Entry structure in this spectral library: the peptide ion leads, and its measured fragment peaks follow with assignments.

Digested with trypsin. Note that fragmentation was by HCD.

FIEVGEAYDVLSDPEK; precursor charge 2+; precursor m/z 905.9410
120.081|37% <imm F>
124.412|15%
129.101|27% <y_1-H2O>
175.117|23%
178.241|32%
178.260|74%
201.121|36% <internal LS>
218.643|26%
223.152|21%
225.044|20%
229.117|30% <internal EV>
233.164|100% <a_2>
261.159|98% <b_2>
305.113|28%
310.213|25%
373.206|71% <y_3>
390.201|54% <b_3>
496.275|28%
688.354|28% <y_6>
786.224|24%
1065.500|32% <y_9>
1136.547|64% <y_10>
1265.593|31% <y_11>
1322.604|92% <y_12>
1421.699|35% <y_13>
1446.083|24%
1550.725|49% <y_14>
Confidence: confident

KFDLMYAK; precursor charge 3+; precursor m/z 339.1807
84.080|99% <imm K-NH3>
86.096|77% <imm L/I>
104.052|80% <imm M>
110.071|16%
114.090|12%
120.080|36% <imm F>
128.106|16%
129.101|81% <y_1-H2O>
130.085|58% <y_1-NH3>
136.065|9%
136.075|76% <imm Y>
147.112|100% <y_1>
148.338|14%
148.348|20%
148.360|45%
148.367|13%
148.370|15%
157.133|20%
158.091|8%
159.091|9%
173.091|7%
173.128|23%
175.118|31%
178.254|13%
183.112|7%
183.150|16%
197.128|11%
197.164|13%
199.106|12%
200.137|14% <y_2-H2O>
201.123|15% <y_2-NH3>
204.136|7%
207.112|35% <internal YA-CO>
210.123|43%
211.144|13%
215.137|9%
218.149|84% <y_2>
225.097|30%
225.120|8%
226.120|10%
231.148|8%
234.144|14%
235.107|17% <internal YA>
238.117|16%
248.175|17% <a_2>
254.093|8%
258.159|10% <b_2-H2O>
263.102|10% <internal FD>
267.113|15% <internal MY-CO>
270.107|17%
276.168|10% <b_2>
295.111|8% <internal MY>
321.157|12%
322.113|8%
323.115|9%
345.191|11%
373.186|18% <b_3-H2O>
374.167|12% <b_3-NH3>
381.212|64% <y_3>
391.196|34% <b_3>
401.290|10%
476.286|27% <a_4>
494.302|8%
504.281|29% <b_4>
Confidence: confident